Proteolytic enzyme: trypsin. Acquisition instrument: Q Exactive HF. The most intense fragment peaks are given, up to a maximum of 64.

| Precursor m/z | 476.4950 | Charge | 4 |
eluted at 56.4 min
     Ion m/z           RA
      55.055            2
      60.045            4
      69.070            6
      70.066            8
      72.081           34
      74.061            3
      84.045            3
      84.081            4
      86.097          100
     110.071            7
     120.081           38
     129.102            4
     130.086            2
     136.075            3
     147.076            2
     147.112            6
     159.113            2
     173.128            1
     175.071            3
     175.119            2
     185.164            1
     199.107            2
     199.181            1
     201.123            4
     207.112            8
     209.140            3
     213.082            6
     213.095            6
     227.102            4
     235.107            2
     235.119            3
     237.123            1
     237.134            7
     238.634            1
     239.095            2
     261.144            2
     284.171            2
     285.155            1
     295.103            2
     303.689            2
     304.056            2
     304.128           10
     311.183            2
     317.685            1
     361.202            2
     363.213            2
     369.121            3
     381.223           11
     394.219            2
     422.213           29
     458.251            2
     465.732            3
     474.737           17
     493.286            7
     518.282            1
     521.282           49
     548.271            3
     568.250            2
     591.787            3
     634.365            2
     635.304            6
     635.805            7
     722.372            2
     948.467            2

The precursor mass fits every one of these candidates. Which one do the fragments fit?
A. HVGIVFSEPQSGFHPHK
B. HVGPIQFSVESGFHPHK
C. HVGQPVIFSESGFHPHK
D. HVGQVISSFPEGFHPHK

Choice D, HVGQVISSFPEGFHPHK.

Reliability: 0.99
What each peak is: y1 147.112; y1 2+ 74.061; y2 284.171; y3 381.223; y4 518.282; y6 722.372; y8 948.467; y8 2+ 474.737; y9 2+ 548.271; y10 2+ 591.787; y11 2+ 635.304; b2 237.134; b4 422.213; b5 521.282; b5 2+ 261.144; b6 634.365; b6 2+ 317.685; b7 2+ 361.202; y1-H2O 129.102; y1-NH3 130.086; y3-H2O 363.213; y8-H2O 2+ 465.732; a2 209.140; a4 394.219; a5 493.286; internal SS-CO 147.076; internal IS-CO 173.128; internal SS 175.071; internal PE-CO 199.107; internal IS 201.123; internal SF-CO 207.112; internal PE 227.102; internal SF 235.107; internal HP 235.119; internal VGQ 285.155; internal PEGFH 568.250; Imm-S 60.045; Imm-P 70.066; Imm-V 72.081; Imm-E-H2O 84.045; Imm-K-NH3 84.081; Imm-L/I 86.097; Imm-H 110.071; Imm-F 120.081; y11 2+ M+1 635.805